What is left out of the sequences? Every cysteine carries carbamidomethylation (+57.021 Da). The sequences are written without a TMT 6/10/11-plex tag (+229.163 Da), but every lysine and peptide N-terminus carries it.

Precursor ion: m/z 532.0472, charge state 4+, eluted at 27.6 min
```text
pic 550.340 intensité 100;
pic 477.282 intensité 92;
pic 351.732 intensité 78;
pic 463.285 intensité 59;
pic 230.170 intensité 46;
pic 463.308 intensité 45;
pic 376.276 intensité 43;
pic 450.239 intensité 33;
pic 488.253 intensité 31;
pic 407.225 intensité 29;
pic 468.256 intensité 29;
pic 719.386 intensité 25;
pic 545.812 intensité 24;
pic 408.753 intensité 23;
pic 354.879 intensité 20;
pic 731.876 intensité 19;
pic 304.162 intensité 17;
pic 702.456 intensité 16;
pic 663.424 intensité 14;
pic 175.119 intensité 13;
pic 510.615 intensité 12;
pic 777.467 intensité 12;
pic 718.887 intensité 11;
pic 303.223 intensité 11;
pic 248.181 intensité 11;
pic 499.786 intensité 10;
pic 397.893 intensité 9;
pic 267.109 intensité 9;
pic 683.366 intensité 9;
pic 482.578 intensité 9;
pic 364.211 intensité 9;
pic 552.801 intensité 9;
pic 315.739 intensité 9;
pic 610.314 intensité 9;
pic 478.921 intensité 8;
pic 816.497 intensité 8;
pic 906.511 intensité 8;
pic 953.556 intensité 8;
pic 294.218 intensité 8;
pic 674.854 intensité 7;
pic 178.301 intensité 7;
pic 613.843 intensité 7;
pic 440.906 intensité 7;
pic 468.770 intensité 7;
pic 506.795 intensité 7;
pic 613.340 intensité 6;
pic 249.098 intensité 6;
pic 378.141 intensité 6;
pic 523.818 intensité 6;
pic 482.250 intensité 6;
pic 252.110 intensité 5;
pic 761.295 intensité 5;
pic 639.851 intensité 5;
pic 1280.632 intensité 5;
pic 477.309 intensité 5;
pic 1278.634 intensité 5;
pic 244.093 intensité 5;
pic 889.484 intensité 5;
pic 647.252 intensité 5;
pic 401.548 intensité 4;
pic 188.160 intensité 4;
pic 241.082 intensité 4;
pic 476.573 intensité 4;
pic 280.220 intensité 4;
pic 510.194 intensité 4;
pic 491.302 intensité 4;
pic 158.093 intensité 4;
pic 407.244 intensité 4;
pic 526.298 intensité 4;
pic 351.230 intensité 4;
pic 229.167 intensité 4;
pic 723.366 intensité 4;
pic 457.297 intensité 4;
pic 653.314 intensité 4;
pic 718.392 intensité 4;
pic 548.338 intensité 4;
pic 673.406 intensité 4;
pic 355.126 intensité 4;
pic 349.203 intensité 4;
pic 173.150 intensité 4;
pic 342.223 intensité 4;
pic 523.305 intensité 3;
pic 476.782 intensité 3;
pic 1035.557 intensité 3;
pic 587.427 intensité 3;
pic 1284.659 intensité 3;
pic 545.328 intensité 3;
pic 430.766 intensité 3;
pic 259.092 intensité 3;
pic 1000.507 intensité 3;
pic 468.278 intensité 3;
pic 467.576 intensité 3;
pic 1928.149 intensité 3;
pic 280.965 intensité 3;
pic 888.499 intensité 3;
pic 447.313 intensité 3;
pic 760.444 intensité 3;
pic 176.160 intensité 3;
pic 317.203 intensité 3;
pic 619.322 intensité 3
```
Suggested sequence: KN[+0.9840]NHHEENISSK (99%)
Modified residues: deamidation on N2; Monoisotopic mass: 2124.1532 Da; Matched intensity: 60%; Protein: Spectrin alpha chain, non-erythrocytic 1 (Sptan1, P16546); Residues: 1939-1950; Taxon: Mus musculus; Observed mass: 2124.160 Da; Residues the ladder does not order: none
Assignments:
- y1 +K, 376.276
- y2 +S, 463.308
- y3 +S, 550.340
- y4 +I, 663.424
- y5 +N, 777.467
- y6 +E, 906.511
- y7 +E, 1035.557
- b1 +K, 587.427
- b1^2, 294.218
- b2 +N[+0.9840], 702.456
- b2^2, 351.732
- b3 +N, 816.497
- b3^2, 408.753
- b4 +H, 953.556
- b4^2, 477.282
- b5^2 +H, 545.812
- b5^3, 364.211
- b6^3 +E, 407.225
- b7^2 +E, 674.854
- b7^3, 450.239
- b8^2 +N, 731.876
- b8^3, 488.253
- y5-NH3, 760.444
- y6-H2O, 888.499
- y6-NH3, 889.484
- b4-H2O^2, 468.278
- b4-NH3^2, 468.770
- b8-NH3^2, 723.366
- internal EE-H2O, 241.082
- internal EN, 244.093
- internal HE-H2O, 249.098
- internal NH, 252.110
- internal EE, 259.092
- internal HE, 267.109
- internal HEEN, 510.194
- cleaved tag, 230.170

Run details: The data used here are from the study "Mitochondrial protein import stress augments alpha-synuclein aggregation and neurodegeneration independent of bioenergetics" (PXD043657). Species: Mus musculus. Sample details: material: spinal cord, Triton X-100 insoluble fraction; extract: 0.5% Triton X-100 insoluble fraction. Digest: trypsin. Tandem mass spectra were obtained on Orbitrap Fusion Lumos.